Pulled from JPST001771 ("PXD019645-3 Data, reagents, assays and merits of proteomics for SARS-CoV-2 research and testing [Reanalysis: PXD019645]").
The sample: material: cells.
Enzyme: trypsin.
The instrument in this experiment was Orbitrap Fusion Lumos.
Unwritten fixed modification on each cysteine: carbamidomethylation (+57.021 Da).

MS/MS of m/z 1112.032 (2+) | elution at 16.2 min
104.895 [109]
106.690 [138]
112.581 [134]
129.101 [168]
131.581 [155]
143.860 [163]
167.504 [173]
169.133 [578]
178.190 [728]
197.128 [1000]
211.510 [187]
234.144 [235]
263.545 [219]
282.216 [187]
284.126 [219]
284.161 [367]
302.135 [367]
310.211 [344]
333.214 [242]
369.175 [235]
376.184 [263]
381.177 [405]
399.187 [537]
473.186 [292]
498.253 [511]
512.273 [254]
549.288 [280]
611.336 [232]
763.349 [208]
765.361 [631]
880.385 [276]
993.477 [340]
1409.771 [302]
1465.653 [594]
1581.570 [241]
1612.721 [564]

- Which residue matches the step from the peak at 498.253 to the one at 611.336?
  The residue matching the gap of 113.083 is leucine or isoleucine (L/I), residue mass 113.084.

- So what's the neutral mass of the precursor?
  2222.049 Da, the result of (m/z minus 1.00728) times 2.

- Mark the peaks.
  129.101 → y1-H2O
169.133 → PV-CO internal
197.128 → PV internal
234.144 → y2
284.126 → b3-H2O
284.161 → SPV internal
302.135 → b3
310.211 → PVI internal
333.214 → y3
376.184 → IFD internal
381.177 → b4-H2O
399.187 → b4
473.186 → DLED internal
498.253 → b5
549.288 → y5
611.336 → b6
765.361 → y7
880.385 → y8
993.477 → y9
1465.653 → y13
1612.721 → y14

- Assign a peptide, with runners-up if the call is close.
  - VDSPVIFDLEDLDSETDVSK | 99%

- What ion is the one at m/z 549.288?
  m/z: 549.288 | Ion: y5 | Description: the last 5 residues (TDVSK), charge 1+

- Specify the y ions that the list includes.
  y2, y3, y5, y7, y8, y9, y13 and y14.